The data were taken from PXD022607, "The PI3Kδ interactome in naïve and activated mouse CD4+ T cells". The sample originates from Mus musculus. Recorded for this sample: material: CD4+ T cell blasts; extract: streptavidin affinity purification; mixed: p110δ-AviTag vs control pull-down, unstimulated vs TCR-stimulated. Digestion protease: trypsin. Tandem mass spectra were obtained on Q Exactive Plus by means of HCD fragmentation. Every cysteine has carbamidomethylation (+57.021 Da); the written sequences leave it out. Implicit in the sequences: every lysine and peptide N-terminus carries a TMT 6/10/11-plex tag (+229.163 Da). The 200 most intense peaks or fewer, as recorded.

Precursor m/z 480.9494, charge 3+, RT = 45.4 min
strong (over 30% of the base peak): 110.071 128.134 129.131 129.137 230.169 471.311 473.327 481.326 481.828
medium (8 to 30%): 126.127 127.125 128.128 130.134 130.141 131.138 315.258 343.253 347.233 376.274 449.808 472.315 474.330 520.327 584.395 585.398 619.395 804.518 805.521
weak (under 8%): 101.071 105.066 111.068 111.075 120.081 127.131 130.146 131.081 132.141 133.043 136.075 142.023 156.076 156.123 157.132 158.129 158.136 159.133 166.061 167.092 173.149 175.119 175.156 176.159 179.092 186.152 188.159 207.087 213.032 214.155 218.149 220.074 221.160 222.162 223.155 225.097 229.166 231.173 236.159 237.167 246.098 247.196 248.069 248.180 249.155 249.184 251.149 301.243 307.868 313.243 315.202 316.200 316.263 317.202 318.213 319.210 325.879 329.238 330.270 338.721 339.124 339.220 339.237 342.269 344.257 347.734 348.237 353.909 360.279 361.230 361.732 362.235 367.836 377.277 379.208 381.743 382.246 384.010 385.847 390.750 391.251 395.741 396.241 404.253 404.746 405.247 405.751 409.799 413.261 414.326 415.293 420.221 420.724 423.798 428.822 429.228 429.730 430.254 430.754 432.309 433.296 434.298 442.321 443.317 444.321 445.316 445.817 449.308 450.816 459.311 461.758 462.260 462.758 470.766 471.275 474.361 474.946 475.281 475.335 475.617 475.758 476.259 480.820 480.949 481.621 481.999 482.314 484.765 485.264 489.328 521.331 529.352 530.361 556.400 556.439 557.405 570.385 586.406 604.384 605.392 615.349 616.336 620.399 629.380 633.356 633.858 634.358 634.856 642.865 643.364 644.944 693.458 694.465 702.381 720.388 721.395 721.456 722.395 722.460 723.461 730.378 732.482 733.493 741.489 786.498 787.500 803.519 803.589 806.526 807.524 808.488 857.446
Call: IQLHSCPK
Match confidence: 99%
Alternative assignments: nothing close
PTMs: only the fixed ones
Molecular formula: C58[13C]8H111N15[15N]2O16S
Theoretical neutral mass: 1439.8325 Da
Mass error: -4.2 ppm
Explained intensity: 65%
Cleavages seen: 7 of 7
From protein: DNA-binding protein SATB1 (Satb1, Q60611)
Precursor neutral mass: 1439.826 Da
Residues the ladder does not order: none
What each peak is: y1 +K = 376.274, y2 +P = 473.327, y2^2 = 237.167, y3 +C = 633.356, y4 +S = 720.388, y5 +H = 857.446, y5^2 = 429.228, b1 +I = 343.253, b2 +Q = 471.311, b3 +L = 584.395, b4 +H = 721.456, b4^2 = 361.230, b5 +S = 808.488, b5^2 = 404.746, b6^2 +C = 484.765, y3-H2O = 615.349, y3-NH3 = 616.336, y4-H2O = 702.381, y5-H2O^2 = 420.221, b5-H2O^2 = 395.741, b6-H2O^2 = 475.758, a1 = 315.258, a2 = 443.317, a3 = 556.400, a4 = 693.458, precursor-H2O^3 = 474.946, precursor^3 = 480.949, HS-H2O internal = 207.087, SC-CO internal = 220.074, LH-CO internal = 223.155, HS internal = 225.097, SC internal = 248.069, LH internal = 251.149, QLH internal = 379.208, immonium Q = 101.071, immonium H = 110.071, immonium C(cam) = 133.043, intact tag = 230.169, tag reporter = 126.127, tag reporter = 127.125, tag reporter = 127.131, tag reporter = 128.128, tag reporter = 128.134, tag reporter = 129.131, tag reporter = 129.137, tag reporter = 130.134, tag reporter = 130.141, tag reporter = 130.146, tag reporter = 131.138, immonium H isotope = 111.075, tag reporter isotope = 132.141, intact tag isotope = 231.173, a1 isotope = 316.263, b1 isotope = 344.257, b4^2 isotope = 361.732, b4^2 2nd isotope = 362.235, y1 isotope = 377.277, b5-H2O^2 isotope = 396.241, b5^2 isotope = 405.247, b5^2 2nd isotope = 405.751, y5-H2O^2 isotope = 420.724, y5^2 isotope = 429.730, a2 isotope = 444.321, b2 isotope = 472.315, y2 isotope = 474.330, precursor-H2O^3 isotope = 475.281, precursor-H2O^3 2nd isotope = 475.617, b6^2 isotope = 485.264, a3 isotope = 557.405, b3 isotope = 585.398, b3 2nd isotope = 586.406, y3 isotope = 634.358, a4 isotope = 694.465, y4 isotope = 721.395, y4 2nd isotope = 722.395, b4 isotope = 722.460, b4 2nd isotope = 723.461